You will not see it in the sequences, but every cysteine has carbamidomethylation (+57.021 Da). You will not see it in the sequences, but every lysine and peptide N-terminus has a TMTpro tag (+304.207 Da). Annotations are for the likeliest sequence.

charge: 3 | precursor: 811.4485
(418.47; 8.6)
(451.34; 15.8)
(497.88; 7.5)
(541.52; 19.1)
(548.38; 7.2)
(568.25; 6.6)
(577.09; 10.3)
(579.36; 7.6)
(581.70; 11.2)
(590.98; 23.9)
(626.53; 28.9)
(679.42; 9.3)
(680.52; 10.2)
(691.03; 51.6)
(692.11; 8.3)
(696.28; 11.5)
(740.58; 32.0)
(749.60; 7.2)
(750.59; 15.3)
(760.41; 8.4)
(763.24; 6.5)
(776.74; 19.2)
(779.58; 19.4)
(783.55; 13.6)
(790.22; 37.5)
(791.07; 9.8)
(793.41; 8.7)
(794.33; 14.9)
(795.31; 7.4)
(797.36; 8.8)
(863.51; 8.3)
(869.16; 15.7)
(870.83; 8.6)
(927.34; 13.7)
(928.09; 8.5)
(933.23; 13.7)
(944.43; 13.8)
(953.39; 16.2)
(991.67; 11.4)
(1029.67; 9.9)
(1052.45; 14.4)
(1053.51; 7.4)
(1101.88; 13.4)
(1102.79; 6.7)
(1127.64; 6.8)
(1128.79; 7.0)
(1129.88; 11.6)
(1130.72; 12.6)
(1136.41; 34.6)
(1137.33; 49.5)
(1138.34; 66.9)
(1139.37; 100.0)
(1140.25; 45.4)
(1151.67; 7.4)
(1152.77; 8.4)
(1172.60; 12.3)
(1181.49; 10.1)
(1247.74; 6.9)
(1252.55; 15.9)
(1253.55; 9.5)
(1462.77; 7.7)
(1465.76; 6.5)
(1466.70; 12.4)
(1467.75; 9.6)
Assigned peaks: b4++ = 497.88 | b5++ = 541.52 | y4 = 568.25 | b7++ or y10++ = 626.53 | b8++ = 691.03 | y5 = 696.28 | b9++ = 740.58 | b11++ = 869.16 | b12++ = 933.23 | y7 = 953.39 | y8 = 1052.45 | y8 M+1 = 1053.51 | b15++ = 1129.88 | a6 = 1152.77 | y9 = 1181.49 | y10 = 1252.55 | y10 M+1 = 1253.55 | b9-NH3 = 1462.77
Matches: {"KVSASVAEVQEQYTER": 0.99}
Mods: only the fixed ones; Chemical formula: C93[13C]14H176N24[15N]4O35; Theoretical neutral mass: 2431.3204 Da; Mass error: +1.3 ppm; Intensity explained: 27%; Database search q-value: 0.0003; Neutral mass: 2431.324 Da; Residues the ladder does not order: K1-A4, Q10-E11, Y13-E15

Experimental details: Sampled organism(s): Homo sapiens. Sample details: material: retina (macular punch inferior to fovea); mixed in multiplex: post-mortem interval 12 h and 18 h, 7 donors; fraction: high pH fraction 25% acetonitrile. The peptides result from digestion with trypsin. How were the spectra acquired? On Orbitrap Eclipse, using CID. Fragments were measured at unit resolution, so match them within 0.5 m/z.